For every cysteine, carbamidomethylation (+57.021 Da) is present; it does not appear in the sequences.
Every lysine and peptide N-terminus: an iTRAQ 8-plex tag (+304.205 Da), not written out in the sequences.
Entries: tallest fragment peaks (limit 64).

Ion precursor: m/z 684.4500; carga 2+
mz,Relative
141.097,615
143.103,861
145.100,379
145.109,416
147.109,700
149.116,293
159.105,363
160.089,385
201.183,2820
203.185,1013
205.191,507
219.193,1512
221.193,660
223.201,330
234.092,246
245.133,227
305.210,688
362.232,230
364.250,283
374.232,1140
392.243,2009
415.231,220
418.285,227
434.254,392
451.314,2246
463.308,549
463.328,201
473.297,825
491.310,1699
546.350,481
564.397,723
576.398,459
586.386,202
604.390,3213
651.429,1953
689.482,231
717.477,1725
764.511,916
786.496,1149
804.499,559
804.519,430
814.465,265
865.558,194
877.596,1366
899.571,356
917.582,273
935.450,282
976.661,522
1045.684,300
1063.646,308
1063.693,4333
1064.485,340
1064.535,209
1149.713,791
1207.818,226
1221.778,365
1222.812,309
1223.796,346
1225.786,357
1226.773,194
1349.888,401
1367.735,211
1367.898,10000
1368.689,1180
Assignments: 451.314 [y1 +K] | 564.397 [y2 +I] | 651.429 [y3 +S] | 764.511 [y4 +I] | 877.596 [y5 +I] | 976.661 [y6 +V] | 392.243 [b1 +S] | 491.310 [b2 +V] | 604.390 [b3 +I] | 717.477 [b4 +I] | 804.499 [b5 +S] | 917.582 [b6 +I] | 473.297 [b2-H2O] | 586.386 [b3-H2O] | 786.496 [b5-H2O] | 899.571 [b6-H2O] | 364.250 [a1] | 576.398 [a3] | 689.482 [a4] | 1367.898 [precursor] | 305.210 [cleaved tag]
Best hit: SVIISIK - tentative; alternatively SVLISLK - tentative

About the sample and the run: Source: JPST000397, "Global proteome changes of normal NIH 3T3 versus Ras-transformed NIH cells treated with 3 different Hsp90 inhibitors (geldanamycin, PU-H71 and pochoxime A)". Source organism: Mus musculus. An isogenic pair of normal and Ras-transformed NIH-3T3 mouse fibroblasts was used to test how three chemically different Hsp90 inhibitors (geldanamycin, PU-H71, pochoxime A) change the proteome, and whether transformed cells are more sensitive. Cells were treated at IC25 doses or with DMSO for 24 h, and the eight conditions were multiplexed with iTRAQ 8-plex in three biological experiments, each fractionated before LC-MS/MS. The sample: material: cultured fibroblast cells; time: 24 h treatment; medium: DMEM with 10% fetal bovine serum; mixed in run: normal NIH-3T3 and Ras-transformed NIH-3T3 cells treated with vehicle (DMSO), geldanamycin, PU-H71 or pochoxime A. The sample was digested using trypsin. MS/MS acquired on TripleTOF 5600.